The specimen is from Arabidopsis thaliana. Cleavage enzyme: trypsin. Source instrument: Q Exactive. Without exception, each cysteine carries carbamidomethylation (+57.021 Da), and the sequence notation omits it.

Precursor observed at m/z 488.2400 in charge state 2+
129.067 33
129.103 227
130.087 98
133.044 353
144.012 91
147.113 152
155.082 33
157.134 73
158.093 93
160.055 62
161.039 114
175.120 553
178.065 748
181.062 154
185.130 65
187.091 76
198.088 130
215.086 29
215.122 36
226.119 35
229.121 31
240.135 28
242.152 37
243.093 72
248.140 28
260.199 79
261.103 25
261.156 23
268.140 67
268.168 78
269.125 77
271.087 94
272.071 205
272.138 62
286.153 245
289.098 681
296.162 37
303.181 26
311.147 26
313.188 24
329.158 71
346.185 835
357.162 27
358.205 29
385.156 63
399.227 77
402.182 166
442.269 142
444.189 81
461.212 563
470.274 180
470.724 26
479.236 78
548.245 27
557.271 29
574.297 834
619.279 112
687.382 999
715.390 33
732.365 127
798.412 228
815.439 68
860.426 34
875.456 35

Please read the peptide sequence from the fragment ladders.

A precursor at m/z 488.2400 with charge 2+ means a neutral mass of 974.465 Da.

y ions read from the C-terminal end; the starting point is water plus a proton (19.018):
y1 175.120: +156.102 = R
y3 346.185: +171.065 = a gap that fits G + N (order open)
y4 461.212: +115.027 = D
y5 574.297: +113.085 = L/I
y6 687.382: +113.085 = L/I
y7 815.439: +128.057 = Q
Gap from the last y ion to MH+: 160.03 = C(+57.02)

b-ion ladder, read starting at the N-terminus, from a single proton (1.007):
b2 289.098: +288.091 = a gap that fits C(+57.02) + Q (order open)
b3 402.182: +113.084 = L/I

So far the sequence reads CQLLD[171.065]R, with masses in place of the unread parts. L = Leu or Ile.

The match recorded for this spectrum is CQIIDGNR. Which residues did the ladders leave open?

GN accounts for the 171.065 gap (calc. 171.064).
The whole peptide comes to 974.460 Da, against 974.465 measured.

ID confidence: secure
Annotation: a1 = 133.04, y1-NH3 = 158.09, y1 = 175.12, internal ID = 229.12, internal QI = 242.15, a2 = 261.10, b2-H2O = 271.09, b2-NH3 = 272.07, y2-NH3 = 272.14, b2 = 289.10, y3-NH3 = 329.16, y3 = 346.19, b3-NH3 = 385.16, internal IIDG = 399.23, b3 = 402.18, y4-NH3 = 444.19, y4 = 461.21, prec-H2O++ = 479.24, y5-NH3 = 557.27, y5 = 574.30, y6 = 687.38, y7-NH3 = 798.41, y7 = 815.44